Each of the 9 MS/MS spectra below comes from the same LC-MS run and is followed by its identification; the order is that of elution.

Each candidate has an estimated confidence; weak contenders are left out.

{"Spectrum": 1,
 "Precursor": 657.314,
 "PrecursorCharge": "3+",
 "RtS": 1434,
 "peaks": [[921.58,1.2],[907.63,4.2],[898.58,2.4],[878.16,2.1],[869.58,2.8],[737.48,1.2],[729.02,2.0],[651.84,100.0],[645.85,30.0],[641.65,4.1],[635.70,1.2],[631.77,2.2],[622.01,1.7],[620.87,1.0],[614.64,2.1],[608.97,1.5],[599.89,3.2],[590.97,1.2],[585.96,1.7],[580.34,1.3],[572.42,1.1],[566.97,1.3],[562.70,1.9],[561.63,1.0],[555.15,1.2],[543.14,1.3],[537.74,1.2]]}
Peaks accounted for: y18++ at 878.16; b19++ at 898.58
Candidates, best first:
* QSSGHGRQGSGSGQSPSRGR, high, 90%
Mods: none; Bond coverage: 2 of 19; Residues the ladder does not order: Q1-S2, S3-G19

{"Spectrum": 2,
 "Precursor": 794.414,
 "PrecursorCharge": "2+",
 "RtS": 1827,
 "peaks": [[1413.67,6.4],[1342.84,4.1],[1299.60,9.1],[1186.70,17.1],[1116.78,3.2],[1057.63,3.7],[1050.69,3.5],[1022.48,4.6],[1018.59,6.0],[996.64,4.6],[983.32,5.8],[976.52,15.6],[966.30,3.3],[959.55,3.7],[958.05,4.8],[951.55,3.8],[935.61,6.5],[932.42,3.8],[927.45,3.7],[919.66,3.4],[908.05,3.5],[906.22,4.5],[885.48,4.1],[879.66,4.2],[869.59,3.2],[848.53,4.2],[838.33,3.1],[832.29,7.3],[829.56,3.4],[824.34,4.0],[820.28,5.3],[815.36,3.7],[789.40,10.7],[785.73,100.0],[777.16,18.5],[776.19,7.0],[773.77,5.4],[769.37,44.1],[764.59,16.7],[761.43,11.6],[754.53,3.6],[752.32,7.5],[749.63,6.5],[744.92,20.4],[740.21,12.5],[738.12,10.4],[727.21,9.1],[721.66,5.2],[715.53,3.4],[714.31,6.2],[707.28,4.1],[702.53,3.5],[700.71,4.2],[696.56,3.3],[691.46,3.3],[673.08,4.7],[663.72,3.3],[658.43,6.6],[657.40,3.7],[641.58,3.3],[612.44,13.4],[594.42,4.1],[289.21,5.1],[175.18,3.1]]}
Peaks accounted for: y1 +R at 175.18; y2 +N at 289.21; y7 at 777.16; y8 +A at 848.53; y9 +Q at 976.52; b5 at 612.44; b6 +Q at 740.21; b9 +AGK at 996.64; b12 +SSE at 1299.60; b13 +N at 1413.67; y9-NH3 at 959.55; b5-H2O at 594.42; prec-H2O++ at 785.73
Candidates, best first:
* QIRVDQAGKSSENR, high, 90%
Mods: none; Bond coverage: 6 of 13; Residues the ladder does not order: Q1-D5, G8-K9, S10-E12

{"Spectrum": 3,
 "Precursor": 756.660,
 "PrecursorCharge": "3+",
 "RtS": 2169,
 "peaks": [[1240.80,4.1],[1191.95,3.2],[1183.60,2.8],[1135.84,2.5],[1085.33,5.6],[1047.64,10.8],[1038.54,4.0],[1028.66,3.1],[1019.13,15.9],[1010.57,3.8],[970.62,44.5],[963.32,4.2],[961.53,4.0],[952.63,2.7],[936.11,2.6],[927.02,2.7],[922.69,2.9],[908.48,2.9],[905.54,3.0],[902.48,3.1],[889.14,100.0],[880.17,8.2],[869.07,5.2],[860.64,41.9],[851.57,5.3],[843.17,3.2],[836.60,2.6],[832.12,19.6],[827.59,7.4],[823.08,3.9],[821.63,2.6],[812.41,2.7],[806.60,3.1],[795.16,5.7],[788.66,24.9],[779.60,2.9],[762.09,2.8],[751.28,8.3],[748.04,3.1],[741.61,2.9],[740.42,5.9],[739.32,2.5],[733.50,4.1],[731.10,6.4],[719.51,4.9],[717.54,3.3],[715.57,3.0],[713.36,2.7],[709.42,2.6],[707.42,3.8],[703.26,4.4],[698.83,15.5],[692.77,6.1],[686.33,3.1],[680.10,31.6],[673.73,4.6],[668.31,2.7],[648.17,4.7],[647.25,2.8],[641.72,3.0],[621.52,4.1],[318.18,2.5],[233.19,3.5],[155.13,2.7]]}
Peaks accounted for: y14++ at 621.52; y18++ at 788.66; y19++ +S at 832.12; y20++ +G at 860.64; y21++ +G at 889.14; y22++ +Y at 970.62; y23++ +P at 1019.13; y23+++ at 680.10; y24+++ +G at 698.83; y21-H2O++ at 880.17; y24++ or b25++ at 1047.64
Candidates, best first:
* SSGPYGGSGGGYGGSGSGSSYGGGRR, high, 90%
Mods: none; Bond coverage: 8 of 25; Residues the ladder does not order: G9-Y12, G13-R26

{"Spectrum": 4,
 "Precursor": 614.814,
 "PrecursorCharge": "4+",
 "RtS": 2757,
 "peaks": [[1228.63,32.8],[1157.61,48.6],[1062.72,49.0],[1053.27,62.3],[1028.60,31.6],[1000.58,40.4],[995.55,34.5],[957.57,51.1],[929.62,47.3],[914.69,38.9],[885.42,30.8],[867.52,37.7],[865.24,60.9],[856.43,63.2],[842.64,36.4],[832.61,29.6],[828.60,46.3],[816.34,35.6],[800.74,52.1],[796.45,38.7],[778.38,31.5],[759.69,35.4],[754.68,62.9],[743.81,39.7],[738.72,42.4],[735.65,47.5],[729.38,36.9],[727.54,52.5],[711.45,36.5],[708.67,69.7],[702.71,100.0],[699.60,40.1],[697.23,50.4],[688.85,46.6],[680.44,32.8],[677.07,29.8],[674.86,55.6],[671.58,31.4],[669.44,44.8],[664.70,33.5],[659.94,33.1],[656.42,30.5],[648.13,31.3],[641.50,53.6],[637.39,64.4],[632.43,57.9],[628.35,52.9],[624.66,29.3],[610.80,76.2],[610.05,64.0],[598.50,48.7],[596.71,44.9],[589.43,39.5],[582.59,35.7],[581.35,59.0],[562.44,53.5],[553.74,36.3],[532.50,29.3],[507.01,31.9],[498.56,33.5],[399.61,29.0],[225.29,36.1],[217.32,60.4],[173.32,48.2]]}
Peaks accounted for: y7 at 832.61; b6 at 697.23; b7 +V at 796.45; b8 +A at 867.52; b10++ +QQ at 562.44; b12++ +AS at 641.50
Candidates, best first:
* SHENKTVAQQASLTEQRLTVES, very high, 99%
Mods: none; Bond coverage: 6 of 21; Residues the ladder does not order: S1-T6, A11-S12, L13-E15, Q16-S22

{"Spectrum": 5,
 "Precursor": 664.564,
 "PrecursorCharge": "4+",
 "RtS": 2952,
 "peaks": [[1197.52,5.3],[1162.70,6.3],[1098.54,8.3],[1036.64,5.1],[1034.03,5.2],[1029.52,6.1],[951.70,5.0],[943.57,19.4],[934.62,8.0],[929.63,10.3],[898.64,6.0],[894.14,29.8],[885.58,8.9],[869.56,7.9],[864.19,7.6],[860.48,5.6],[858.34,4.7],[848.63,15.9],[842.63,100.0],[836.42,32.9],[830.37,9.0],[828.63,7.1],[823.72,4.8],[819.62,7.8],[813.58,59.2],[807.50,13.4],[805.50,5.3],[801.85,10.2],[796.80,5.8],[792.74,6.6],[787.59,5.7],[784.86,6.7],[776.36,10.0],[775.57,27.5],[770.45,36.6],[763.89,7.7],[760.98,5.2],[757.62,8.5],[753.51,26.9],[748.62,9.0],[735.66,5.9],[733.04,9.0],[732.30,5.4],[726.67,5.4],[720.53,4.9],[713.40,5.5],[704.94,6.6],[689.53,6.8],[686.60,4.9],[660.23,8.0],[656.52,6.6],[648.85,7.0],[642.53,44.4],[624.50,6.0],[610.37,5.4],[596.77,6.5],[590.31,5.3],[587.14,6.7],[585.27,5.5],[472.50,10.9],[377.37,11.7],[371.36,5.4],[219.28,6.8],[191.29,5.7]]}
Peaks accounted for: y3 +HSK at 371.36; y4 +T at 472.50; y6 +GL at 642.53; y7 +Q at 770.45; y8 +V at 869.56; y9 +C[+57.0215] at 1029.52; y19++ at 1162.70; y19+++ at 775.57; b2 +MS at 219.28; b5 +IEE at 590.31; b14++ at 894.14; b15++ +V at 943.57; y6-H2O at 624.50; y21-H2O+++ at 836.42; b15-H2O++ at 934.62; a2 at 191.29; y7-NH3 or y13-NH3++ at 753.51; prec-H2O++++ at 660.23
Candidates, best first:
* MSIEEVC[+57.0215]RKYNTDC[+57.0215]VQGLTHSK, very high, 99%
Mods: carbamidomethylation on C7 and carbamidomethylation on C14; Bond coverage: 9 of 21; Residues the ladder does not order: M1-S2, V6-D13, G17-L18, H20-K22

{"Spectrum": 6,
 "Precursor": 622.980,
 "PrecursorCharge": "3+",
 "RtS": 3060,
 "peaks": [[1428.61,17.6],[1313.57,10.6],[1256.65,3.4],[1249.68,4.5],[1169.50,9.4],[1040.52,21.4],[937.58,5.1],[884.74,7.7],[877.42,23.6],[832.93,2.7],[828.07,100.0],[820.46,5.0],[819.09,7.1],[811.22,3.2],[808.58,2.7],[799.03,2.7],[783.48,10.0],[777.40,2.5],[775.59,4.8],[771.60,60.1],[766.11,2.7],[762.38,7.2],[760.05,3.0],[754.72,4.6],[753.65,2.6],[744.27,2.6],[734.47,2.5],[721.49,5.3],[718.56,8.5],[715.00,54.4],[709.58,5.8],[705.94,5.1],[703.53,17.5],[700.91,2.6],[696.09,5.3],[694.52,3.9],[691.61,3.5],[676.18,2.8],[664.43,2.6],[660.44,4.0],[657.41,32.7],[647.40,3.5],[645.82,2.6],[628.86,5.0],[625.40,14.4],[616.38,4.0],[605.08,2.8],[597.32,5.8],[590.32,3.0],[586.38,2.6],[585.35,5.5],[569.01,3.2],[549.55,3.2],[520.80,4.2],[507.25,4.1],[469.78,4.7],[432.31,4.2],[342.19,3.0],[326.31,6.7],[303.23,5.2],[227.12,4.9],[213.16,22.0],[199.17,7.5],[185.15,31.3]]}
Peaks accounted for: y2 +KR at 303.23; y3 +E at 432.31; y5 +EV at 660.44; y6 +C[+57.0215] at 820.46; y7 +G at 877.42; y8 +Y at 1040.52; y8++ at 520.80; y9 +E at 1169.50; y9++ at 585.35; y10 +S at 1256.65; y10++ at 628.86; y11 +G at 1313.57; y11++ at 657.41; y12 +D at 1428.61; y12++ at 715.00; y13++ +L at 771.60; y14++ +L at 828.07; b2 +VI at 213.16; b3 +L at 326.31; b13++ at 718.56; y13-H2O++ at 762.38; a2 at 185.15
Candidates, best first:
* VILLDGSEYGC[+57.0215]EVEKR, very high, 99%
Mods: carbamidomethylation on C11; Bond coverage: 12 of 15; Residues the ladder does not order: V1-I2, E12-V13, K15-R16

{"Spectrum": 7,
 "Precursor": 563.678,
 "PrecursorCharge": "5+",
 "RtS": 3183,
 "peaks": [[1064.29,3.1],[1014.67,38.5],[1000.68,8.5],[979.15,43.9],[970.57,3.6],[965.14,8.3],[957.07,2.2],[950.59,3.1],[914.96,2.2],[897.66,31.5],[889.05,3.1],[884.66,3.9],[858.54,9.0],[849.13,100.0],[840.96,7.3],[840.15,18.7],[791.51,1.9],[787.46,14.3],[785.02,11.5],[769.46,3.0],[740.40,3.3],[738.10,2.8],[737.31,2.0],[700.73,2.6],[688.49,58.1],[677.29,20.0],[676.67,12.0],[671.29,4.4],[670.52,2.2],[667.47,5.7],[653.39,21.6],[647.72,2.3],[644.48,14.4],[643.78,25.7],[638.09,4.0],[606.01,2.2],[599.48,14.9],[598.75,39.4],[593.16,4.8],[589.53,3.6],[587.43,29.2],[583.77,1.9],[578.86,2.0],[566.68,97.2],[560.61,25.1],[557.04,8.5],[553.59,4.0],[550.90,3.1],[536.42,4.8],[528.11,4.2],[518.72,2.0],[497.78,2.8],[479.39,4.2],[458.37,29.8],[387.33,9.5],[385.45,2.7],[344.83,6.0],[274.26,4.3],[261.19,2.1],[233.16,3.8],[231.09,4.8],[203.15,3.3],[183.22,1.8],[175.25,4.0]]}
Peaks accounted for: y2 +VR at 274.26; y3 +L at 387.33; y4 +A at 458.37; y5 +E at 587.43; y6 +T at 688.49; y6++ at 344.83; y7 +V at 787.46; y8 +A at 858.54; b6 at 740.40; b14++ at 849.13; b14+++ at 566.68; b15++ +P at 897.66; b15+++ at 598.75; b16++ +Y at 979.15; b16+++ at 653.39; b17++ +A at 1014.67; b17+++ at 676.67; b18++ +V at 1064.29; y6-H2O at 670.52; y7-H2O at 769.46; b14-H2O++ at 840.15
Candidates, best first:
* KGYFEDRRPSANC[+57.0215]DPYAVTEALVR, very high, 99%
Mods: carbamidomethylation on C13; Bond coverage: 10 of 23; Residues the ladder does not order: K1-D6, R7-D14, V23-R24

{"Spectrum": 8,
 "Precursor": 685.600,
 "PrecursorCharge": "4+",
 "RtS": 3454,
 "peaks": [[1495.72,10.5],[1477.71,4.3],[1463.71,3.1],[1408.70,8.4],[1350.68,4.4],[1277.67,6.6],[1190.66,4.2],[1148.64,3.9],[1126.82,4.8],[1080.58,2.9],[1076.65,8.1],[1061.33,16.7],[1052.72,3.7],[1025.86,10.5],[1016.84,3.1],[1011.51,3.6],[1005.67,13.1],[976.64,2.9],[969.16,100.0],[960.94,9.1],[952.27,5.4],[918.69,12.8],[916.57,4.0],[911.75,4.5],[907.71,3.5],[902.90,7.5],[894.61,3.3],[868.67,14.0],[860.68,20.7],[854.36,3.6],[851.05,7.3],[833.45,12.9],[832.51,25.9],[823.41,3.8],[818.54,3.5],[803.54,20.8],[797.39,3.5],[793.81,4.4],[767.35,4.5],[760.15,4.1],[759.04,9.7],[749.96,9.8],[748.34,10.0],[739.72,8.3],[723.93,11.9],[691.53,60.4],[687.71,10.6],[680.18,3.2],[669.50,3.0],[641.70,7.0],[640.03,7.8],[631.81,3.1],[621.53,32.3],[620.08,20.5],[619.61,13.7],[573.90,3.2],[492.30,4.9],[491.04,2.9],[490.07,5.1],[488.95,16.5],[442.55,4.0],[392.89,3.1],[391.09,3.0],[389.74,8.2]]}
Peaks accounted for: y5 at 619.61; y7 +LA at 803.54; y8 +D at 918.69; y9 +S at 1005.67; y10 +A at 1076.65; b14 at 1408.70; b15 +S at 1495.72; b15++ at 748.34; b17++ +PA at 832.51; b19++ +AS at 911.75; b20++ +D at 969.16; b21++ +L at 1025.86; b22++ +A at 1061.33; b23++ +M at 1126.82; b10-H2O at 976.64; b15-H2O++ at 739.72
Candidates, best first:
* MSPASIAAKHGEEVSPAASDLAMVLTR, high, 90%
Mods: none; Bond coverage: 9 of 26; Residues the ladder does not order: M1-V14, P16-A17, V24-R27

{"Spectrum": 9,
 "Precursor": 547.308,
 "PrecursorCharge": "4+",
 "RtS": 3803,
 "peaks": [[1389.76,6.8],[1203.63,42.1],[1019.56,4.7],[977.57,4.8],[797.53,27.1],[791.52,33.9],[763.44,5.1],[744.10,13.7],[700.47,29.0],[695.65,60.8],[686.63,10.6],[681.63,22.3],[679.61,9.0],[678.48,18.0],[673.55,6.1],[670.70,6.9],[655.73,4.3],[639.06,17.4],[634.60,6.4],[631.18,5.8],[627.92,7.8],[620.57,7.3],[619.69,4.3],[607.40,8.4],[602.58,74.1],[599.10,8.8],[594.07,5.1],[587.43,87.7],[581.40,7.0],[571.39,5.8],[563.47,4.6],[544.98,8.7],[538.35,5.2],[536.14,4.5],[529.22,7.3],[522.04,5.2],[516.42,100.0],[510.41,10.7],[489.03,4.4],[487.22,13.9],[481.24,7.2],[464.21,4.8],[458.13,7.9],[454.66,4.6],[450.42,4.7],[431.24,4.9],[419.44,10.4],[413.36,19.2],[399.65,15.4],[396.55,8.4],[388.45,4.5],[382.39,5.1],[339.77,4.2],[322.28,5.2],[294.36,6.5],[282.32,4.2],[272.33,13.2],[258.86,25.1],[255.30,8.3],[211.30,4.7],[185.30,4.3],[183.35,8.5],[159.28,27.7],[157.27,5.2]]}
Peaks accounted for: y2 +PR at 272.33; y3 +F at 419.44; y4 +P at 516.42; y4++ at 258.86; y5 +A at 587.43; y6 +I at 700.47; y7 +P at 797.53; y7++ at 399.65; b2 +AI at 185.30; b3 +H at 322.28; b4 +K at 450.42; b5 +L at 563.47; b5++ at 282.32; b6 +D at 678.48; b6++ at 339.77; b7 +I at 791.52; b7++ at 396.55; b10++ +PSL at 544.98; b11 +D at 1203.63; b11++ at 602.58; b12 +W at 1389.76; b12++ at 695.65; b13++ +P at 744.10; b17+++ at 639.06; y2-NH3 at 255.30; b12-H2O++ at 686.63; W immonium at 159.28; b6 M+1 at 679.61
Candidates, best first:
* AIHKLDIPSLDWPIAPFPR, very high, 99%
Mods: none; Bond coverage: 14 of 18; Residues the ladder does not order: A1-I2, P8-L10, P18-R19

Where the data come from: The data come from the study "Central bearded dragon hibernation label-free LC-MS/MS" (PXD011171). The sample was taken from Pogona vitticeps. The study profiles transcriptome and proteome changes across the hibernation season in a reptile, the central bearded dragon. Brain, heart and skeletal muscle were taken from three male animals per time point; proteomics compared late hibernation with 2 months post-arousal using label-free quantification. Protease for the digest: trypsin. Mass spectrometer used: Orbitrap Fusion Lumos. Fragment masses are of low resolution, good to about 0.5 m/z.